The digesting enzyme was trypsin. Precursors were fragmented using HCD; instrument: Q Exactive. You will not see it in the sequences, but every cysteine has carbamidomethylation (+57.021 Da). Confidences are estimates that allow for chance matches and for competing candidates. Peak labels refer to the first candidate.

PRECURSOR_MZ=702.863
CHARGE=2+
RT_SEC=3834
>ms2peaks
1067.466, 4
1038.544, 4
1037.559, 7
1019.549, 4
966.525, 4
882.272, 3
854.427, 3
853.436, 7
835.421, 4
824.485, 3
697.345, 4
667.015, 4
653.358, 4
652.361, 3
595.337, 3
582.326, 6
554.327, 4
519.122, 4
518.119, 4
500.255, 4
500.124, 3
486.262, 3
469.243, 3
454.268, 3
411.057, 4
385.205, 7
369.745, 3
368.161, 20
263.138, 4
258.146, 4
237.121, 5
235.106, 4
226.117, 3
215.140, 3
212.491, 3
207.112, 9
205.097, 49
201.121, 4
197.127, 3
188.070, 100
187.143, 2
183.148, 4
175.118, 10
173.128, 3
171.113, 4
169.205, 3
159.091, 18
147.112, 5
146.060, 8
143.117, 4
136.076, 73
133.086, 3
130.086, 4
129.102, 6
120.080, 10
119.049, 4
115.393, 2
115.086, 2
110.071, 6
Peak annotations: 205.097 is y1 +W | 368.161 is y2 +Y | 171.113 is b2 +LG | 385.205 is b4 +VD | 595.337 is b6 +PL | 652.361 is b7 +G | 853.436 is b10 +GSG | 966.525 is b11 +I | 1037.559 is b12 +A | 835.421 is b10-H2O | 1019.549 is b12-H2O | 143.117 is a2 | 207.112 is int. AY-CO | 235.106 is int. AY | 258.146 is int. SGI | 136.076 is imm(Y) | 159.091 is imm(W)
Putative peptide: LGVDPLGGSGIAYW
Certainty: high, 99%
Molecular formula: C66H97N15O19
Backbone bonds with an ion: 8 of 13